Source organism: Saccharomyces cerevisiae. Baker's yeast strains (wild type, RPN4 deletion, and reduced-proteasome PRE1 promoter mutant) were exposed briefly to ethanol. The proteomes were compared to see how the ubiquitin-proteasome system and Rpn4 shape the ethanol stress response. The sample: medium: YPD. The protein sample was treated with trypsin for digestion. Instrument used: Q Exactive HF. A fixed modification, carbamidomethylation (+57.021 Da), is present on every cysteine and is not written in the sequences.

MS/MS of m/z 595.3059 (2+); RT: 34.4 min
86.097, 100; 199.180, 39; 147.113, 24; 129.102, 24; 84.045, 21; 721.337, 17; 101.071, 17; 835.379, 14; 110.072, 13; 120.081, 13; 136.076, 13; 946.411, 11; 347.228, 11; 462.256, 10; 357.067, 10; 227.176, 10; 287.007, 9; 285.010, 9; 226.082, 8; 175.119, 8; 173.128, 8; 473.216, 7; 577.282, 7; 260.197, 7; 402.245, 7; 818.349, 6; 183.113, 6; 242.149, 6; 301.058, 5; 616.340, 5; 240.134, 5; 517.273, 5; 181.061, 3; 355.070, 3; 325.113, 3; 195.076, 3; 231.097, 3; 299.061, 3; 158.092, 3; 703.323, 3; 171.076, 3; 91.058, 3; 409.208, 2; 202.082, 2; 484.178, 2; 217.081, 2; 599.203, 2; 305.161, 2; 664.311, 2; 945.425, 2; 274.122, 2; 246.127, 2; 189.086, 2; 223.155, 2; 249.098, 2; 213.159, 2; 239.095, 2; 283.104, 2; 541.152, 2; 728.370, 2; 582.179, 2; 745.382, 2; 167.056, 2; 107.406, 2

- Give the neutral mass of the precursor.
  Subtract 1.00728 from the m/z and multiply the result by 2: 1188.597 Da.

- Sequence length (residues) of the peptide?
  Its length is 11 residues.

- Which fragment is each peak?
  y1 at 147.11; y2 at 260.20; y3 at 347.23; y4 at 462.26; y5 at 577.28; y6 at 664.31; y7 at 721.34; y8 at 835.38; b2 at 227.18; y1-H2O at 129.10; y7-H2O at 703.32; y8-NH3 at 818.35; y9-H2O at 945.43; y9-NH3 at 946.41; y9-H2O^2 at 473.22; a2 at 199.18; LQ internal at 242.15; immonium Q-NH3 at 84.05; immonium L/I at 86.10; immonium Q at 101.07

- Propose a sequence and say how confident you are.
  {"ILQNGSDDSLK": "99%"}

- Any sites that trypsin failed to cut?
  Count: 0.